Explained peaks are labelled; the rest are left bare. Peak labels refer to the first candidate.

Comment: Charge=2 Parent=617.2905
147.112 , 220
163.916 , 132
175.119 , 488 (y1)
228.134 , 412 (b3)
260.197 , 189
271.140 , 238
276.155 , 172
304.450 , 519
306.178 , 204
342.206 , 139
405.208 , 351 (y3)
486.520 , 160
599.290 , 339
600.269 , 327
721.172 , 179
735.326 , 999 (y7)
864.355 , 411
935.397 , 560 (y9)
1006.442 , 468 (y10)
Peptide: GAVAAEGASDTER [99%]
Formula: C48H80N16O22
Precursor mass error: +2.5 ppm
Matched intensity: 50%
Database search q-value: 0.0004
Protein match: PHD and RING finger domain-containing protein 1 (PHRF1, Q9P1Y6)
Protein's organism: Homo sapiens
Precursor neutral mass: 1232.566 Da
Order taken from the database: G1-V3, A5-E6, G7-D10, T11-E12

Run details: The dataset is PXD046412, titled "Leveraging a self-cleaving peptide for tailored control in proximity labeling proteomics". Sample origin: Homo sapiens. The sample: material: cells; extract: streptavidin pull-down of biotinylated proteins. The protein sample was treated with trypsin for digestion. Instrument used: Q Exactive HF. Fragments with a clear isotope pattern were recalculated as singly charged ions.